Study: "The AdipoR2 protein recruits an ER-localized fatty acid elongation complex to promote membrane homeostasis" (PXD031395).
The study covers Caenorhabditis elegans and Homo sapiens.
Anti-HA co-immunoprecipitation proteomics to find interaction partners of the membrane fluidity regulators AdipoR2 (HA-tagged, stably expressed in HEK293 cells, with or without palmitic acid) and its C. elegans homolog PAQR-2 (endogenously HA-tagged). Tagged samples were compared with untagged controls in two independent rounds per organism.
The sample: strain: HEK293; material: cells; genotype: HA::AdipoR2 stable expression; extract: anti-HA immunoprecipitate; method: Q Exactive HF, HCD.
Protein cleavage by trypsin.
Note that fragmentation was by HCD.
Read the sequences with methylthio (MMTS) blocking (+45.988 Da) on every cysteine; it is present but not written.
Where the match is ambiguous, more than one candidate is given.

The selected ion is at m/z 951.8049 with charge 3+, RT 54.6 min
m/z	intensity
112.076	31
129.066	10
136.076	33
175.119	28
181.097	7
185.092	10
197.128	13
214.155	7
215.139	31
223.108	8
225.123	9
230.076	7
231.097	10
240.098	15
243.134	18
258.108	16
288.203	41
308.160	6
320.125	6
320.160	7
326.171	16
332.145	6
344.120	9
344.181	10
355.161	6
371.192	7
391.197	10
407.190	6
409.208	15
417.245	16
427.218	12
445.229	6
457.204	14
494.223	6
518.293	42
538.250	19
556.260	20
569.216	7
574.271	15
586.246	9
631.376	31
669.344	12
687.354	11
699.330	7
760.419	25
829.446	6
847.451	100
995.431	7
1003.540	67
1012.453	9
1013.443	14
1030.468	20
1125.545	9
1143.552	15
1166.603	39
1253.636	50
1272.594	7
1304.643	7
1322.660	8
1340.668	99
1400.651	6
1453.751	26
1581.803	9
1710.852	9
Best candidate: ELTTEIDNNIEQISSYK[Formyl]SEITELR - good, 90%
Mods: formylation on K17; Chemical formula: C121H197N31O48; Intensity explained: 84%; Bonds covered: 20 of 23; Order taken from the database: E1-L2, D7-N9
Annotated peaks:
y(7) 847.45
y(11) 1340.67
y(8) 1003.54
y(10) 1253.64
y(4) 518.29
y(2) 288.20
y(9) 1166.60
imm(Y) 136.08
a(2) 215.14
y(5) 631.38
y(1) 175.12
y(12) 1453.75
y(6) 760.42
b(9) 1030.47
b(5)-H2O 556.26
b(2) 243.13
b(3)-H2O 326.17
y(3) 417.25
internal EQ 258.11
internal EQ-H2O 240.10
b(5) 574.27
b(10) 1143.55
internal IDNN 457.20
b(9)-NH3 1013.44
b(6)-H2O 669.34
b(4)-H2O 427.22
b(6) 687.35
internal TE 231.10
b(3) 344.18
b(2)-H2O 225.12
b(10)-H2O 1125.55
y(14) 1710.85
internal DNN 344.12
b(9)-H2O 1012.45
y(13) 1581.80
y(11)-H2O 1322.66
internal YK[Formyl] 320.16
b(11) 1272.59
internal IEQ 371.19
internal DN 230.08
b(4) 445.23
b(12) 1400.65
internal TTE 332.15
internal SYK[Formyl] 407.19
y(7)-H2O 829.45
internal SSYK[Formyl] 494.22